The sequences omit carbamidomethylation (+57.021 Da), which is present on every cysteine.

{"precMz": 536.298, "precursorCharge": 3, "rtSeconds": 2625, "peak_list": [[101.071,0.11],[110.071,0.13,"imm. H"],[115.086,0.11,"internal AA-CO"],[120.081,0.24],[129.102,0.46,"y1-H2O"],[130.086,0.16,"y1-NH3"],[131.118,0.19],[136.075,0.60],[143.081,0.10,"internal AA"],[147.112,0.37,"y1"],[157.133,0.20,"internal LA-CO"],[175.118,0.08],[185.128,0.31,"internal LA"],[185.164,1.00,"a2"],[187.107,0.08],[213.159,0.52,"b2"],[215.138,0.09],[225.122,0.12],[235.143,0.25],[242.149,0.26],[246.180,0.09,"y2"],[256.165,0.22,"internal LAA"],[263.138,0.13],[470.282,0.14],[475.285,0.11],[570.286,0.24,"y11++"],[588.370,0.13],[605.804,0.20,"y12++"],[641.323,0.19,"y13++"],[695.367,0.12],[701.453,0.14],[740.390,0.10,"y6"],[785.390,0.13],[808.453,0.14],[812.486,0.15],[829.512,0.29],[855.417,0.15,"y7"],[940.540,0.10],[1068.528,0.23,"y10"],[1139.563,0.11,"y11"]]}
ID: IVLAAAGGVDHDELVK
Reliability: 99%
Alternatives: none in contention
Mods: none
Formula: C71H119N19O23
Theoretical neutral mass: 1605.8726 Da
Matched intensity: 58%
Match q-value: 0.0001
Protein: Mitochondrial-processing peptidase subunit beta (LOC116305449, A0A6P8IZ41)

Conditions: Sample from Actinia fragacea. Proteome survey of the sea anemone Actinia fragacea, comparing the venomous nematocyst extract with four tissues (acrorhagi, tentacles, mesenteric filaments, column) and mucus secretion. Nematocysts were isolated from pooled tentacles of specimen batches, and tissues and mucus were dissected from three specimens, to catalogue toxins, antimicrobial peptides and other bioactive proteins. Conditions of this sample: material: nematocysts; extract: SDT buffer protein extract, trypsin digest. The proteins underwent trypsin digestion. Measurements were performed with Q Exactive HF as the instrument.